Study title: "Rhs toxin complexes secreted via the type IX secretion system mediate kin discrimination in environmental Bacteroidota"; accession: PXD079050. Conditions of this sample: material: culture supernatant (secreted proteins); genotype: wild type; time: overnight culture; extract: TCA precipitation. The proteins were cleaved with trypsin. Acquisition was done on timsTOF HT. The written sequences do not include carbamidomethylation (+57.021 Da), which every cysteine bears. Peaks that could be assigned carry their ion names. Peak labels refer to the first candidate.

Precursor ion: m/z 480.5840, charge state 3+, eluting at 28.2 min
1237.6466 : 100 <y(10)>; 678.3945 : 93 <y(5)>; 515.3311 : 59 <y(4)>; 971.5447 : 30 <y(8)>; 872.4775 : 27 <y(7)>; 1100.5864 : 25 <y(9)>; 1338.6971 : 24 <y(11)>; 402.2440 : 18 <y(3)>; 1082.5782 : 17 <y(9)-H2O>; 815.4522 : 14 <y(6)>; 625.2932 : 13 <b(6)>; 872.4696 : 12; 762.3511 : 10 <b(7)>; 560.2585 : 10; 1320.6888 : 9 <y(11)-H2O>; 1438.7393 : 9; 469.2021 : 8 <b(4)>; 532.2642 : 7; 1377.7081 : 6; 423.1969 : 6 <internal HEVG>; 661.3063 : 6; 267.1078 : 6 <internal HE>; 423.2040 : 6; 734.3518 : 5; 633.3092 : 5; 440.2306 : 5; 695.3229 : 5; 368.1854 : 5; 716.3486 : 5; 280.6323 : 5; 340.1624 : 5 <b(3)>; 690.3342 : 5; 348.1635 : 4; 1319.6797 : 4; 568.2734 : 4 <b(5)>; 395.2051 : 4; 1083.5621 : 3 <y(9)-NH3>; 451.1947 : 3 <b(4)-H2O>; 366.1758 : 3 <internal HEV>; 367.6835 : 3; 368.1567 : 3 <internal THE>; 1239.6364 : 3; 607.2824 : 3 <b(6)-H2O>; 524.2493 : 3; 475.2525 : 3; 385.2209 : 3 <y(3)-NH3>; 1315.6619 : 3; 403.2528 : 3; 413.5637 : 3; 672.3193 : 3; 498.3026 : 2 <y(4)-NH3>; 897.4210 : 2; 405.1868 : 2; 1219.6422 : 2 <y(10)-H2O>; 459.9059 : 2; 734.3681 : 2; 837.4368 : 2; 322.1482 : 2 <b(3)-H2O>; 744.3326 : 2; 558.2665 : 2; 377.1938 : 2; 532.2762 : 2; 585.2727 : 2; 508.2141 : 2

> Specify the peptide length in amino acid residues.
Residues: 12.

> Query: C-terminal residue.
Arginine (R).

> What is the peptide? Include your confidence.
TTHEVGHYLNLR [99%]

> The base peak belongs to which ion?
For m/z 1237.6466, the assignment is y(10): the last 10 residues (HEVGHYLNLR), charge 1+.

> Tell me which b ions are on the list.
b3, b4, b5, b6 and b7.

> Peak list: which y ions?
y3, y4, y5, y6, y7, y8, y9, y10 and y11.